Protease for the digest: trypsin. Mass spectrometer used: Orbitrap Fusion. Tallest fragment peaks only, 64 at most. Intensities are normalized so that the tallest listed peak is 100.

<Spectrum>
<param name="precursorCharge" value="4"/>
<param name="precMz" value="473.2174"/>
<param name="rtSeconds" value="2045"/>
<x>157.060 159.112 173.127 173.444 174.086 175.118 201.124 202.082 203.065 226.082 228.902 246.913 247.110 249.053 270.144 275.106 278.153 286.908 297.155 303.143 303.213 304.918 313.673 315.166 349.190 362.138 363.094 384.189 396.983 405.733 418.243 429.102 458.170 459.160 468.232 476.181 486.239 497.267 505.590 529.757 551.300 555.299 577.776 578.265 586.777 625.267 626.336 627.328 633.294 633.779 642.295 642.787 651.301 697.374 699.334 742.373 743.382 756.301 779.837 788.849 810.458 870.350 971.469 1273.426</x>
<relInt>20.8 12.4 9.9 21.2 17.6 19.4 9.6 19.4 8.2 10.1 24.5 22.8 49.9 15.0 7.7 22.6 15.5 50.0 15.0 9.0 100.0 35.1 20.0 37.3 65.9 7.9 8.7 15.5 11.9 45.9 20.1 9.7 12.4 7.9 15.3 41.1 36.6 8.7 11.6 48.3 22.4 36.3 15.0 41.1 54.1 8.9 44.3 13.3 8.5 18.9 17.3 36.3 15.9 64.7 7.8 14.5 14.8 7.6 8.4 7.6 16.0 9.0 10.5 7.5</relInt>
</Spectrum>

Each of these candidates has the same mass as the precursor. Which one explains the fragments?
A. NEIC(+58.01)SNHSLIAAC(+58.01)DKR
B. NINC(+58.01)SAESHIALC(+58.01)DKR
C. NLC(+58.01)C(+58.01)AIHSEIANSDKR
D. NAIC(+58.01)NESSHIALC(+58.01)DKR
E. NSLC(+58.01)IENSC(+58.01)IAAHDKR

(E)
b and y ions matched in the spectrum: 3 for A, 3 for B, 3 for C, 3 for D and 19 for E.

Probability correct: 99%
Assigned peaks: internal-SL-CO (173.127); a2 (174.086); y1 (175.118); internal-SL (201.124); b2 (202.082); internal-LC(+58.01)-CO (247.110); internal-SC(+58.01) (249.053); internal-LC(+58.01) (275.106); y4++ (278.153); b3-H2O (297.155); y2 (303.213); y5++ (313.673); b3 (315.166); y6++ (349.190); internal-SLC(+58.01) (362.138); internal-NSC(+58.01) (363.094); y7++ (405.733); y3 (418.243); b4-H2O (458.170); b4 (476.181); y8++ (486.239); y9++ (529.757); y4 (555.299); y10-H2O++ (577.776); y10-NH3++ (578.265); y10++ (586.777); y5 (626.336); y11-H2O++ (642.295); y11-NH3++ (642.787); y11++ (651.301); y6 (697.374); y12-NH3++ (699.334); y13-NH3++ (779.837); y7 (810.458); y8 (971.469)